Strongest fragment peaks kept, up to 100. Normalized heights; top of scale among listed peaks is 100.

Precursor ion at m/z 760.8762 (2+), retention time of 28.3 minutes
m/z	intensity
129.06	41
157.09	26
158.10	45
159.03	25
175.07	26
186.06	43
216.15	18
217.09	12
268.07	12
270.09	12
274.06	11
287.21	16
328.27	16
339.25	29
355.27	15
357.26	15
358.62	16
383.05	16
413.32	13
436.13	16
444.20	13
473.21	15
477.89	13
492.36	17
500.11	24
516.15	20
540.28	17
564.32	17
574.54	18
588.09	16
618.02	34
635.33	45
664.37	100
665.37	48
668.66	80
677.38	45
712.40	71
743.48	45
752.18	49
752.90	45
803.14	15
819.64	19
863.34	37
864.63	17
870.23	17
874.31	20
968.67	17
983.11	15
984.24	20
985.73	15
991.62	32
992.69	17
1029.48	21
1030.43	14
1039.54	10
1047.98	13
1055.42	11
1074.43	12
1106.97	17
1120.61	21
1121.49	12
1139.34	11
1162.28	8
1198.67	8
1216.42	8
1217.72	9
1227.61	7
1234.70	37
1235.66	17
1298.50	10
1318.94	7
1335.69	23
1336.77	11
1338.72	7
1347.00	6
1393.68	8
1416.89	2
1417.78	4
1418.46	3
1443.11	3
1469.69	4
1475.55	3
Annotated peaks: y(4) (564.32); y(5) (635.33); y(7) (863.34); y(8) (991.62); y(9) (1120.61); y(10) (1234.70); y(10)++ (618.02); y(11) (1335.69); y(11)++ (668.66); b(2) (186.06); b(3) (287.21); b(11) (1227.61); y(1)-H2O (129.06); b(3)-NH3 (270.09); b(4)-H2O (383.05); a(2) (158.10); precursor-H2O++ (752.18); y(8) M+1 (992.69); y(9) M+1 (1121.49); y(10) M+1 (1235.66); y(11) M+1 (1336.77)
Proposed peptide: NATNEQDLANRFK
P(correct): 0.99
Competing matches: none
Chemical formula: C63H101N21O23 | Backbone bonds with an ion: 8 of 12 | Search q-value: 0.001 | From protein: Catenin alpha-2 (Ctnna2, Q61301) | Protein positions: 165-177 | Precursor neutral mass: 1519.738 Da

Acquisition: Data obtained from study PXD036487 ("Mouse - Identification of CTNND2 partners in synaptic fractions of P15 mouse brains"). Species of origin: Mus musculus. Recorded for this sample: strain: Swiss; material: brain synaptic membrane fraction; time: postnatal day 15. The protease here was trypsin. The peptide ions were fragmented by HCD; the mass spectrometer was Orbitrap Fusion. Expect fragment mass errors of up to 0.5 m/z.